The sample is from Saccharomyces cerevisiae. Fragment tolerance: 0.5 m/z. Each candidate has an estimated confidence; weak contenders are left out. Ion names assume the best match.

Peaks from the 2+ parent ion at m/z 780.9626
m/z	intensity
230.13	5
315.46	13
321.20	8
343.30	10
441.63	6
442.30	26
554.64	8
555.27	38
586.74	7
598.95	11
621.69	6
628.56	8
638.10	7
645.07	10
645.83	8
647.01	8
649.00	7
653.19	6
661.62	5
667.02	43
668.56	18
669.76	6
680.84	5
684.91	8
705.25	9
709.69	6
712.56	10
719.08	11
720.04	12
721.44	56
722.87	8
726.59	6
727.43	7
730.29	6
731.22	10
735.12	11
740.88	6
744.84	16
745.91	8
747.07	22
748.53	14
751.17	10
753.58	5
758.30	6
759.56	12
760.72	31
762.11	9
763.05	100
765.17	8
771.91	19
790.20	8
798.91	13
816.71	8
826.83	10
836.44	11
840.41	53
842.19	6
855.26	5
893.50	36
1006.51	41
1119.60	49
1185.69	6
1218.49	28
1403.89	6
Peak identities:
721.44  y5
836.44  y6 +D
893.50  y7 +G
1006.51  y8 +L
1119.60  y9 +I
1218.49  y10 +V
343.30  b1 +[TMT6plex]-I
442.30  b2 +V
555.27  b3 +I
668.56  b4 +L
840.41  b6 +GD
1185.69  b10
315.46  a1
771.91  precursor-H2O(2+)
669.76  b4 13C
Best hit: [TMT6plex]-IVILGDGAC[Carbamidomethyl]GK[TMT6plex]
Reliability: 0.55
Could also be: [TMT6plex]-LVIIGDGAC[Carbamidomethyl]GK[TMT6plex] 0.40
Leucine and isoleucine cannot be told apart here.
Precursor neutral mass: 1559.911 Da